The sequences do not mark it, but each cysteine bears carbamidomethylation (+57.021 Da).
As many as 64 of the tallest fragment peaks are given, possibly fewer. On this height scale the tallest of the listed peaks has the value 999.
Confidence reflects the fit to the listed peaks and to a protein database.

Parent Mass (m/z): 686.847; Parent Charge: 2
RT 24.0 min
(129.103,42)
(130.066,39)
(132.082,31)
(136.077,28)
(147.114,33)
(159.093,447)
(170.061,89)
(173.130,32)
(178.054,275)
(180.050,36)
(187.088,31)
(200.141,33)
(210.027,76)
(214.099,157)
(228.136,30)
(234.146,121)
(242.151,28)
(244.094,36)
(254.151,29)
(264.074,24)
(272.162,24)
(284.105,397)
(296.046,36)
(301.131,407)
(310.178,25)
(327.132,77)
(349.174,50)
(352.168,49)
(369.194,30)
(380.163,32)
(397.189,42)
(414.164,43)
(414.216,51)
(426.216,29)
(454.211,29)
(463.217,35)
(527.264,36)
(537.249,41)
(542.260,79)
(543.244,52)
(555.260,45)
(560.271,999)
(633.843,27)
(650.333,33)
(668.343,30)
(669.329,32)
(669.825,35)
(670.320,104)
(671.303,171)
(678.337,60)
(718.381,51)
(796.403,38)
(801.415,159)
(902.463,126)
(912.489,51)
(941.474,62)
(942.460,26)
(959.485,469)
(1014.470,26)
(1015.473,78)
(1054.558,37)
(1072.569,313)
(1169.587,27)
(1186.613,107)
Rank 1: WNLGTLQPNDSK [near certain]
Monoisotopic mass: 1371.6783 Da
Matched intensity: 77%
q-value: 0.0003
Precursor neutral mass: 1371.679 Da
Order taken from the database: L6-Q7
Peak assignments: 147.114 y1 | 234.146 y2 | 349.174 y3 | 463.217 y4 | 560.271 y5 | 801.415 y7 | 902.463 y8 | 959.485 y9 | 1072.569 y10 | 1186.613 y11 | 301.131 b2 | 414.216 b3 | 129.103 y1-H2O | 542.260 y5-H2O | 543.244 y5-NH3 | 670.320 y6-H2O | 671.303 y6-NH3 | 941.474 y9-H2O | 942.460 y9-NH3 | 1054.558 y10-H2O | 1169.587 y11-NH3 | 284.105 b2-NH3 | 397.189 b3-NH3 | 454.211 b4-NH3 | 555.260 b5-NH3 | 668.343 b6-NH3 | 796.403 b7-NH3 | 678.337 prec-NH3++ | 200.141 NL-CO internal | 228.136 NL internal | 242.151 LQ internal | 254.151 LGT-H2O internal | 272.162 LGT internal | 327.132 PND internal | 414.164 PNDS internal | 159.093 Imm-W

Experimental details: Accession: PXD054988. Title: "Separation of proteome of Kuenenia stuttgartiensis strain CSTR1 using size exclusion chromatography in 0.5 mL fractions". The sample analysed here came from Candidatus Kuenenia stuttgartensis. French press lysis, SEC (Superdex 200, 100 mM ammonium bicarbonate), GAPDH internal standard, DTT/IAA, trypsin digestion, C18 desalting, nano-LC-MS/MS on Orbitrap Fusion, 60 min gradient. Sample conditions: run type: fraction series; strain: CSTR1; material: cell extract; extract: size exclusion fraction F3 (0.5 mL); fraction: F3. The peptides result from digestion with trypsin. Which instrument and fragmentation? Orbitrap Fusion and HCD.